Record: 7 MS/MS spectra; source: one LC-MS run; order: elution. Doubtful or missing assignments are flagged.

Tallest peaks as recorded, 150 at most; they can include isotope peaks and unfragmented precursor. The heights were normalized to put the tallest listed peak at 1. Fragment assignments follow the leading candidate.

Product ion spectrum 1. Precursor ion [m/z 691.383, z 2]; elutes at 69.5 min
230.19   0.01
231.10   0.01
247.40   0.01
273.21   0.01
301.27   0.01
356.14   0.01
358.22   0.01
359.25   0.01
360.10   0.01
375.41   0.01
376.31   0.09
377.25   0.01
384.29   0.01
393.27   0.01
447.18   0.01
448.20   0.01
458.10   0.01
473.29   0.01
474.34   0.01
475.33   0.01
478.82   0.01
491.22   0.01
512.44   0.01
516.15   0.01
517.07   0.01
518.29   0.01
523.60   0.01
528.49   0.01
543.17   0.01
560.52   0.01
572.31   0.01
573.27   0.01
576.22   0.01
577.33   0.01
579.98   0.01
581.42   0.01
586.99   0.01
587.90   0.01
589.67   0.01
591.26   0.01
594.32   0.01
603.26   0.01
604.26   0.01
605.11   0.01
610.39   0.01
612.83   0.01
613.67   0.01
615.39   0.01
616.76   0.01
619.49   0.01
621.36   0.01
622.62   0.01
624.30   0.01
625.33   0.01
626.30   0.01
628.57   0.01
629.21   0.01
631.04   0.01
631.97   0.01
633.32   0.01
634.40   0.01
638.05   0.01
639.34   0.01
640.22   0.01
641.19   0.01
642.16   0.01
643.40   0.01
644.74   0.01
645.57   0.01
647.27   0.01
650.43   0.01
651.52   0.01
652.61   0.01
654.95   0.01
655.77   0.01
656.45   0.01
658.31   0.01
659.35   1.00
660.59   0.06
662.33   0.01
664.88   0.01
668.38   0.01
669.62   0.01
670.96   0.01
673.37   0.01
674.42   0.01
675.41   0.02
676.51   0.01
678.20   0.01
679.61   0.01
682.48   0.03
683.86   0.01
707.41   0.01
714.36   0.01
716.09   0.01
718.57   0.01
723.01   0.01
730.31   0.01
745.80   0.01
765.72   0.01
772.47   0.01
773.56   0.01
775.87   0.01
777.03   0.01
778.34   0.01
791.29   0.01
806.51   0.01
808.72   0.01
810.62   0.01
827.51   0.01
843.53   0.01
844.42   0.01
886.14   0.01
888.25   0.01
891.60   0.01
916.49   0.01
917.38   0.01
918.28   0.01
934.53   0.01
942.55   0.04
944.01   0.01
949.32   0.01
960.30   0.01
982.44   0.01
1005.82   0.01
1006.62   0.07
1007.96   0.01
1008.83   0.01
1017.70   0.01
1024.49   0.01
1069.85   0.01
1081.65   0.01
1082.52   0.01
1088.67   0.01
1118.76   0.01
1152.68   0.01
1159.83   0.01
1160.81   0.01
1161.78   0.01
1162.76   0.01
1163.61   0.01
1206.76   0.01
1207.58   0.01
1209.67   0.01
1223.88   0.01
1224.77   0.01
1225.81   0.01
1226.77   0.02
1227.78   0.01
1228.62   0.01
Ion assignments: 376.31 y1, 1006.62 b7, 682.48 precursor-H2O(2+), 377.25 y1+i
Match: (tmt)-AMQM(ox)AIDK(tmt), tentative; else (tmt)-AM(ox)QMAIDK(tmt), speculative
Localization is not certain.
Species: Paratrimastix pyriformis

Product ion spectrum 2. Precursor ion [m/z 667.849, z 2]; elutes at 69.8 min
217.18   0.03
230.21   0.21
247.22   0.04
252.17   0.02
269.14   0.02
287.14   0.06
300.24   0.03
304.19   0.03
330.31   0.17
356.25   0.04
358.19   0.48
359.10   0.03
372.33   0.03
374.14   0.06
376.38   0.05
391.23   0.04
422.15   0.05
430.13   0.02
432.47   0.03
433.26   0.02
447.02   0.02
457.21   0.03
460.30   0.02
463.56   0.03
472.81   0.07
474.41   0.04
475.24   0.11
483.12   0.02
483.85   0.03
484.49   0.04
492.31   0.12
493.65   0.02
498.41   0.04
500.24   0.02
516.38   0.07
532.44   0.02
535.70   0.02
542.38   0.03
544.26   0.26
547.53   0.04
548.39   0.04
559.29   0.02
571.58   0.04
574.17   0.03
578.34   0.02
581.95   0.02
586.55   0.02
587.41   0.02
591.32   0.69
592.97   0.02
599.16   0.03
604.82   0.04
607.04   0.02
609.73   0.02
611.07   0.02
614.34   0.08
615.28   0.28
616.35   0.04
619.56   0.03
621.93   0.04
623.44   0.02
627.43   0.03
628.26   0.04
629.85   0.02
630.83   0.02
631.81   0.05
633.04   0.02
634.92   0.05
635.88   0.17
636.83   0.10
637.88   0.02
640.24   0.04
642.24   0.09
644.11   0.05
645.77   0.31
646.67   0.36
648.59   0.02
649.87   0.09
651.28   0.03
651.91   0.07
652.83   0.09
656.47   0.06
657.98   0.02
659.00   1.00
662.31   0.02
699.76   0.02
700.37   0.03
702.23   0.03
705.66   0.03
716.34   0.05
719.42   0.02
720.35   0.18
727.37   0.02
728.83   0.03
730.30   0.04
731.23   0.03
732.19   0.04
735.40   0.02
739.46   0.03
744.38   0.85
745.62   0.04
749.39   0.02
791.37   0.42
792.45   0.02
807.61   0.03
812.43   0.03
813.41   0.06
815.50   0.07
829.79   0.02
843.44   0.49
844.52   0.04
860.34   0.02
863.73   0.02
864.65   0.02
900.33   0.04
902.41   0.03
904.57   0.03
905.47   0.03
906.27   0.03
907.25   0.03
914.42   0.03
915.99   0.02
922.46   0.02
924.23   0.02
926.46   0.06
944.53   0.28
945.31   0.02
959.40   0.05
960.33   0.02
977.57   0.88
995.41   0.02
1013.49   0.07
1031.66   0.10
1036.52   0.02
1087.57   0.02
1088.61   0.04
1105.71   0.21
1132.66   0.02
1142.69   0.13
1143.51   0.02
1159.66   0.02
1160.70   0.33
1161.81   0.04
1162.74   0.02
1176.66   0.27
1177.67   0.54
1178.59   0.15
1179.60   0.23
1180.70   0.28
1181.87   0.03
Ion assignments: 304.19 y2, 391.23 y3, 492.31 y4, 591.32 y5, 720.35 y6, 791.37 y7, 977.57 y8, 358.19 b1, 544.26 b2, 615.28 b3, 744.38 b4, 843.44 b5, 944.53 b6, 1031.66 b7, 1160.70 b8, 374.14 y3-NH3, 475.24 y4-NH3, 727.37 b4-NH3, 926.46 b6-H2O, 1013.49 b7-H2O, 1142.69 b8-H2O, 330.31 a1, 516.38 a2, 587.41 a3, 659.00 precursor-H2O(2+), 359.10 b1+i, 616.35 b3+i, 792.45 y7+i, 844.52 b5+i, 1161.81 b8+i
Match: (tmt)-QWAEVTSER, firm
Formula: C55[13C]4H92N15[15N]O19
Calculated mass: 1333.6829 Da
Cleavages seen: 8 of 8
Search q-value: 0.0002
Species: Paratrimastix pyriformis

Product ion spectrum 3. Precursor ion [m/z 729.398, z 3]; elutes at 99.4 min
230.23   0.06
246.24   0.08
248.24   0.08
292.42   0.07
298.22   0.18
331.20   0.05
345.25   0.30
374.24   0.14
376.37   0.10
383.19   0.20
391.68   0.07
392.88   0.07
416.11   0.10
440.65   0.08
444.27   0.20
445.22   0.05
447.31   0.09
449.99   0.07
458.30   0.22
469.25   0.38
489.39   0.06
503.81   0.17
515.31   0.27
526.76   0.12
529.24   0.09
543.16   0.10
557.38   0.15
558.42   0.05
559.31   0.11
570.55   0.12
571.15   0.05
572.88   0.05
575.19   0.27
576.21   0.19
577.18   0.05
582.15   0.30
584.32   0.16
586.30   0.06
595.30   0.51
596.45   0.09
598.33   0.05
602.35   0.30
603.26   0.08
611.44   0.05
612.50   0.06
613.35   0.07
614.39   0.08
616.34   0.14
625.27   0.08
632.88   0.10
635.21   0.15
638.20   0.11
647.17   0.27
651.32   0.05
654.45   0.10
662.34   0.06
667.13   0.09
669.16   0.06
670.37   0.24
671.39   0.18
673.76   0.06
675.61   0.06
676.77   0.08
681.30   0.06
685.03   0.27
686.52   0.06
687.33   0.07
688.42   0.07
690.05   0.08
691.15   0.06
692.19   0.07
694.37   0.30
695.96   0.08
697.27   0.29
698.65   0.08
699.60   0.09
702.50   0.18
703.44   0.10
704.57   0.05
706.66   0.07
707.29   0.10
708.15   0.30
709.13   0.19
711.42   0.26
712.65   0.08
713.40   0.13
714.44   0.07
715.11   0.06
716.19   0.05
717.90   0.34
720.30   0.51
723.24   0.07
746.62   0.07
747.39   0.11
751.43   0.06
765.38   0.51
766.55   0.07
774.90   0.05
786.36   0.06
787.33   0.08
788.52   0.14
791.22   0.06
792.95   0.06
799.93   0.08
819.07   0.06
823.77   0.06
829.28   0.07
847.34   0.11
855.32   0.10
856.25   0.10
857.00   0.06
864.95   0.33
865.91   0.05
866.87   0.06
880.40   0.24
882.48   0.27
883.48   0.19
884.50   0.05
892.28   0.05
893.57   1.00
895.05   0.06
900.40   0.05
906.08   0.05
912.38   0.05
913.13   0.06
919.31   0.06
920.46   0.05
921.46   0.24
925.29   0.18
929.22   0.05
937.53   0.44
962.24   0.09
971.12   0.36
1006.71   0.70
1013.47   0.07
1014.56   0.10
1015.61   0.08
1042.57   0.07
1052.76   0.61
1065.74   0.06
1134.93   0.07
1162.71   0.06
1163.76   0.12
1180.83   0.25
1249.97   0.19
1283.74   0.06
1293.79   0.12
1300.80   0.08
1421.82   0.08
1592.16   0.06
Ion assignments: 246.24 y2, 345.25 y3, 458.30 y4, 595.30 y5, 298.22 y5(2+), 694.37 y6, 880.40 y8, 937.53 y9, 469.25 y9(2+), 1052.76 y10, 526.76 y10(2+), 1293.79 y12, 792.95 y14(2+), 529.24 y14(3+), 331.20 b1, 444.27 b2, 515.31 b3, 602.35 b4, 893.57 b6, 625.27 b9(2+), 864.95 b14(2+), 921.46 b15(2+), 971.12 b16(2+), 584.32 b4-H2O, 616.34 b9-H2O(2+), 962.24 b16-H2O(2+), 383.19 y7(2+) or b5(2+), 702.50 b11-H2O(2+) or y13-H2O(2+), 711.42 y13(2+) or b11(2+), 765.38 y7 or b5, 1006.71 b17(2+) or b7, 445.22 b2+i, 596.45 y5+i, 603.26 b4+i
Match: (tmt)-TLASYQLQDGDAVHLVAR, firm
Formula: C93[13C]4H157N26[15N]O30
Calculated mass: 2185.1694 Da
Cleavages seen: 13 of 17
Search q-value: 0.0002
Species: Paratrimastix pyriformis

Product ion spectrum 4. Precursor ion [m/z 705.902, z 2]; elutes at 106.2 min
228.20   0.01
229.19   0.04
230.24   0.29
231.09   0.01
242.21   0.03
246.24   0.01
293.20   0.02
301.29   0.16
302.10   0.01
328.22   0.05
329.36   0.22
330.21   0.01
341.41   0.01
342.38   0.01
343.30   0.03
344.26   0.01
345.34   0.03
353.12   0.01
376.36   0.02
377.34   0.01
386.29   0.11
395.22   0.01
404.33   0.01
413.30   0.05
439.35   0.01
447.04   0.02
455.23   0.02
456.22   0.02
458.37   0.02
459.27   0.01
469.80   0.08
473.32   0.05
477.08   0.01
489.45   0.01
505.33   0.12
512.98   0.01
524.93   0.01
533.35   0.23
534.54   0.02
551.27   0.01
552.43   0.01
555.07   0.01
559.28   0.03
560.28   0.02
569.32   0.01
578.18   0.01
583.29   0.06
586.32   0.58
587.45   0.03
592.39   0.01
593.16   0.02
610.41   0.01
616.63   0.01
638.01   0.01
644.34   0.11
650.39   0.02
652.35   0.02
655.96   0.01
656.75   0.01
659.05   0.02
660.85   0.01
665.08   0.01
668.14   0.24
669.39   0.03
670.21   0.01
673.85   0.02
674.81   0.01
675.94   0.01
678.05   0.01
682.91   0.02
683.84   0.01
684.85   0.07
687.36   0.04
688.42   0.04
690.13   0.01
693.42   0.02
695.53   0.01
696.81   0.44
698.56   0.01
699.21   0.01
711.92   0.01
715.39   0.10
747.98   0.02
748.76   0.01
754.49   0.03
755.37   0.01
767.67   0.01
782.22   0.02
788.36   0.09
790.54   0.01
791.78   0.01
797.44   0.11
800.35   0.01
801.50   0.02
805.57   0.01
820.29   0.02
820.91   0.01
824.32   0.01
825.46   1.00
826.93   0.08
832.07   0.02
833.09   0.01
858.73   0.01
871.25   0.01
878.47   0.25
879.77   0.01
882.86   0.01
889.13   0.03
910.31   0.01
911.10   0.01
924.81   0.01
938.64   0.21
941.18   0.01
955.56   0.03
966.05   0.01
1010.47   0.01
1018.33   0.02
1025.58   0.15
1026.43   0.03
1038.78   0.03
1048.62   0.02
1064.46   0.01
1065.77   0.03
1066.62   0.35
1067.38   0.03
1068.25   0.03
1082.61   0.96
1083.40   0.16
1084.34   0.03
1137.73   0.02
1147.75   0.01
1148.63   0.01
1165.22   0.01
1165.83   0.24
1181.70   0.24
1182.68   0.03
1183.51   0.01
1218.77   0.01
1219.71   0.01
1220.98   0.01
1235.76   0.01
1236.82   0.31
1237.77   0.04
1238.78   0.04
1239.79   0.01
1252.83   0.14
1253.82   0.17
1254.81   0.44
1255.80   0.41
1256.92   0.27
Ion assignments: 345.34 y3, 473.32 y4, 586.32 y5, 715.39 y6, 878.47 y7, 1025.58 y8, 1082.61 y9, 329.36 b1, 386.29 b2, 533.35 b3, 825.46 b5, 938.64 b6, 1066.62 b7, 1165.83 b8, 1236.82 b9, 229.19 y2-NH3, 328.22 y3-NH3, 455.23 y4-H2O, 301.29 a1, 505.33 a3, 797.44 a5, 696.81 precursor-H2O(2+), 534.54 b3+i, 587.45 y5+i, 1026.43 y8+i, 1237.77 b9+i
Match: (tmt)-VGFYELQVAR, firm
Formula: C63[13C]4H104N15[15N]O17
Calculated mass: 1409.7870 Da
Cleavages seen: 9 of 9
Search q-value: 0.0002
Species: Paratrimastix pyriformis

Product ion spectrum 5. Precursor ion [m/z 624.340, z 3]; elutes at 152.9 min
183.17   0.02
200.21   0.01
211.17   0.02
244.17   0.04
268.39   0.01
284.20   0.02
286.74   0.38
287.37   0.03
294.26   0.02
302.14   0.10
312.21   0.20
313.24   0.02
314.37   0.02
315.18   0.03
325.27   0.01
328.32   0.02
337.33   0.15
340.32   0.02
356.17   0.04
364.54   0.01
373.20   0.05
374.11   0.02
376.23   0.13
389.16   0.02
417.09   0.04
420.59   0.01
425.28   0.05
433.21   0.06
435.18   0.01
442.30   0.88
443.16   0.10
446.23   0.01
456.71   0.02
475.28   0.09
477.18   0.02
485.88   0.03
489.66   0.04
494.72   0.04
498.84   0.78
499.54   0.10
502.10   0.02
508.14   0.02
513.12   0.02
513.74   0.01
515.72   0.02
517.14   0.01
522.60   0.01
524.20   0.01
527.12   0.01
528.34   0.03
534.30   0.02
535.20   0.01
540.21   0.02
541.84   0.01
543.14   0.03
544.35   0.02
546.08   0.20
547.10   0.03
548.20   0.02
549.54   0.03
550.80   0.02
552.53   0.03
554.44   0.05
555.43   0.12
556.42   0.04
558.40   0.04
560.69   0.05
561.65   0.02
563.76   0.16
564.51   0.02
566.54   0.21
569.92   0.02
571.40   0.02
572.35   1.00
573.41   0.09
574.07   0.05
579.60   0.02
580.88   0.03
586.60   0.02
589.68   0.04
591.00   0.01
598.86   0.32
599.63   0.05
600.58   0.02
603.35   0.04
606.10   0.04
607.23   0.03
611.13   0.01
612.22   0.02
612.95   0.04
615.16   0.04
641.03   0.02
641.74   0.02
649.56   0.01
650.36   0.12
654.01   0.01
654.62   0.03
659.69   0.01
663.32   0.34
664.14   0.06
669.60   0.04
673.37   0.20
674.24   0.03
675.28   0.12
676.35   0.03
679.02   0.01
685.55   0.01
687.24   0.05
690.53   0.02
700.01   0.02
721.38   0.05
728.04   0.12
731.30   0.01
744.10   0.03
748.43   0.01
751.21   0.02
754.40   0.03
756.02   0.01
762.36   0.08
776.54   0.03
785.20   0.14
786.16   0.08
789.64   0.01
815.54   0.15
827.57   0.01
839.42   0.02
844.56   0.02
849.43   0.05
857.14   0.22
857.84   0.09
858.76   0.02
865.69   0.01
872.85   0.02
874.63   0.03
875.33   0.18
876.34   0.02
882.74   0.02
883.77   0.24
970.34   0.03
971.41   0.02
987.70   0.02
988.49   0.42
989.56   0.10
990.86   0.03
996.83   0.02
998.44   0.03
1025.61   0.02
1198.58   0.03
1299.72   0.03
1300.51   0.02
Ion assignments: 376.23 y1, 475.28 y2, 572.35 y3, 286.74 y3(2+), 673.37 y4, 337.33 y4(2+), 883.77 y6, 442.30 y6(2+), 498.84 y7(2+), 598.86 y9(2+), 663.32 y10(2+), 728.04 y11(2+), 785.20 y12(2+), 849.43 y13(2+), 302.14 b2, 417.09 b3, 546.08 b4, 675.28 b5, 762.36 b6, 875.33 b7, 988.49 b8, 1198.58 b10, 1299.72 b11, 650.36 b11(2+), 389.16 a3, 555.43 y8(2+) or y3-NH3, 547.10 b4+i, 573.41 y3+i, 674.24 y4+i, 676.35 b5+i, 876.34 b7+i, 989.56 b8+i
Match: (ac)-MQDEESLLPITPVK(tmt), firm
Formula: C80[13C]4H140N17[15N]O27S
Calculated mass: 1869.9961 Da
Cleavages seen: 12 of 13
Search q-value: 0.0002
Species: Paratrimastix pyriformis

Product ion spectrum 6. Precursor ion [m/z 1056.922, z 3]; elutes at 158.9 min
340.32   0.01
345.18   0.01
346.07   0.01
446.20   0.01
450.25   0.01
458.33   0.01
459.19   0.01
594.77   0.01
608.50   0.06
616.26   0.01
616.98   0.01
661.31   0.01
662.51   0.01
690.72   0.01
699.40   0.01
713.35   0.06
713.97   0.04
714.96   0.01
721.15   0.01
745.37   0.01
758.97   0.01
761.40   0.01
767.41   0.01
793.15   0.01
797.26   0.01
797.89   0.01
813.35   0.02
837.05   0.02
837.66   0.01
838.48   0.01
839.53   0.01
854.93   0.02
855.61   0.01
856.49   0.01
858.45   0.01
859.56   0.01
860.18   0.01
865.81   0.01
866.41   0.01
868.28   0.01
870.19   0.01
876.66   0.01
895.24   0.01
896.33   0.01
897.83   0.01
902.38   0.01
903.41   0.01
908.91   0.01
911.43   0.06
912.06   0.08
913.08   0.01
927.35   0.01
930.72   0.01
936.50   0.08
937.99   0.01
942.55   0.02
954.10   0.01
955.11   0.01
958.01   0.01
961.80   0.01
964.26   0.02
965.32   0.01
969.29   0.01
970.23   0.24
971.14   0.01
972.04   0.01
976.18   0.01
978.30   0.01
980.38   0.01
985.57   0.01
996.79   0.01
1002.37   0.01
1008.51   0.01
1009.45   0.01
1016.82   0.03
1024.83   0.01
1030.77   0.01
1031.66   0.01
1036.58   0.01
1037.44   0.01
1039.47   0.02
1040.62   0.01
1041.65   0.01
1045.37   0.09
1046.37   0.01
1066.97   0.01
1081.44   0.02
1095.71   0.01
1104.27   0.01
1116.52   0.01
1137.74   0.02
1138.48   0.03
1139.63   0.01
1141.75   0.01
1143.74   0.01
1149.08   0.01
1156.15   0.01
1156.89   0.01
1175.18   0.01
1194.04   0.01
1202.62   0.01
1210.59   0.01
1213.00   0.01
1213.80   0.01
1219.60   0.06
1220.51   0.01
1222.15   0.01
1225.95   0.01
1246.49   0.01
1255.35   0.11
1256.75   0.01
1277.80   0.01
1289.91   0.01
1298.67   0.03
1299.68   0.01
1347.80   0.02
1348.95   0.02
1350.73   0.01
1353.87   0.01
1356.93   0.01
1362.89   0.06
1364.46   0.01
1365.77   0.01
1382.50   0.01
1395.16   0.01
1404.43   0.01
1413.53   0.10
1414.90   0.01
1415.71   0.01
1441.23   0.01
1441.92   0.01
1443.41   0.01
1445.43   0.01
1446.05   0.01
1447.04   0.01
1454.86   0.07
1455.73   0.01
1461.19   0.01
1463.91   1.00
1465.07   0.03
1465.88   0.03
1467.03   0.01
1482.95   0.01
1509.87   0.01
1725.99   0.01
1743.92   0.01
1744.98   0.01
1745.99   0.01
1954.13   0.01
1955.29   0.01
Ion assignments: 608.50 b7(2+), 713.35 b9(2+), 911.43 b13(2+), 1016.82 b15(2+), 1219.60 b18(2+), 1298.67 b20(2+)
Match: (tmt)-DLGTEIK(tmt)PIPADIPLELYASQTTPQ, good
Formula: C138[13C]8H236N30[15N]2O45
Calculated mass: 3167.7371 Da
Cleavages seen: 6 of 24
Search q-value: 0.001
Species: Paratrimastix pyriformis

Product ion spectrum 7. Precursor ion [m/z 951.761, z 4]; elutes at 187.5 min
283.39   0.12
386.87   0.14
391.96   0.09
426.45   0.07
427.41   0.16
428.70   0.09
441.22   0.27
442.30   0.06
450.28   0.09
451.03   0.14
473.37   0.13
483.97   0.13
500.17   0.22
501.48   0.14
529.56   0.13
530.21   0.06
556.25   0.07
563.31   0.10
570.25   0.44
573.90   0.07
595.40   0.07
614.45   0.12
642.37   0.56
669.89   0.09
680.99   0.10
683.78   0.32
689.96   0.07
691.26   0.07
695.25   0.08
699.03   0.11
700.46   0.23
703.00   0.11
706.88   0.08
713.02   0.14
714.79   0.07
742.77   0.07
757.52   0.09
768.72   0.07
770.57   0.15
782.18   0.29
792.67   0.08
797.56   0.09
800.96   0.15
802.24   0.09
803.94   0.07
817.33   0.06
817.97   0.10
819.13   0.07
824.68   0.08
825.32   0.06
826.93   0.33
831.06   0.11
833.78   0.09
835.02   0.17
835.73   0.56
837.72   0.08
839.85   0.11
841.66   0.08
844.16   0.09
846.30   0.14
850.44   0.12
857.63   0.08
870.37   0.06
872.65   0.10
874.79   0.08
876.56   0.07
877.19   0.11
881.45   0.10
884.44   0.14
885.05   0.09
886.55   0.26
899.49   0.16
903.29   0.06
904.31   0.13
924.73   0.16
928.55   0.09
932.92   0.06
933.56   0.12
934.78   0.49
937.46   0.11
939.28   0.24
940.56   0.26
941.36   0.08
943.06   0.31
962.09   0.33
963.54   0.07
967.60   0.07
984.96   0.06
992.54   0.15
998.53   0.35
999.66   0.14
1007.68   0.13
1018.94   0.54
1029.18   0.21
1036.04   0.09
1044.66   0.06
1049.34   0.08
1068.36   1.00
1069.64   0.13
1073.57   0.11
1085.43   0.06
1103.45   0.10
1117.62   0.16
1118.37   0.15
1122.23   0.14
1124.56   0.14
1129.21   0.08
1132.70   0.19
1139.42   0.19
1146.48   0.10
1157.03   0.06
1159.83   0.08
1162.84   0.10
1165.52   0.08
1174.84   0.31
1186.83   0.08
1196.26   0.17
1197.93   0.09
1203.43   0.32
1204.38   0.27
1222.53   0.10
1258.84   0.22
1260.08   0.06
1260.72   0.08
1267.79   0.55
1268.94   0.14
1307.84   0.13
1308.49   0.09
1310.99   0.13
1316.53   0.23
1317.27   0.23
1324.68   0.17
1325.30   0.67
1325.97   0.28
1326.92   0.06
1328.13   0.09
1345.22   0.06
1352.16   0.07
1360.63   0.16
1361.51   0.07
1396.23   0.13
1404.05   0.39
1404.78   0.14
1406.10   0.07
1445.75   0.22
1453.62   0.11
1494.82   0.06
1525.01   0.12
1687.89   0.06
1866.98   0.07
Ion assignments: 483.97 y8(2+), 699.03 y12(2+), 962.09 y18(2+), 1018.94 y19(2+), 1068.36 y20(2+), 1117.62 y21(2+), 1174.84 y22(2+), 1203.43 y23(2+), 1267.79 y24(2+), 1324.68 y25(2+), 1360.63 y26(2+), 1404.05 y27(2+), 1453.62 y28(2+), 1036.04 y30(3+), 642.37 b5, 899.49 b8, 998.53 b9, 1085.43 b10, 835.73 b16(2+), 1132.70 y10-H2O, 881.45 b8-H2O, 999.66 b9+i
Match: (tmt)-GGQGLGTVVSANEGNVVLGVVSAIDMLAHPDLESIR, firm
Formula: C161[13C]4H276N45[15N]O54S
Calculated mass: 3803.0090 Da
Cleavages seen: 15 of 35
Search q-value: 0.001
Species: Paratrimastix pyriformis

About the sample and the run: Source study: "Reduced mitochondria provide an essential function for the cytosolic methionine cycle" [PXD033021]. Sample from Paratrimastix pyriformis. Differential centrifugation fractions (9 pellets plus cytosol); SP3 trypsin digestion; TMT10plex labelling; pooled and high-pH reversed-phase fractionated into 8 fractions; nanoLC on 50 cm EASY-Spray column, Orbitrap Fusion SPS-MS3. Sample conditions: material: cells; tmt channels: differential centrifugation subcellular fractions (LOPIT). Digestion was done with trypsin. Run on Orbitrap Fusion, fragmented with CID. Fragment m/z values are accurate only to about 0.5.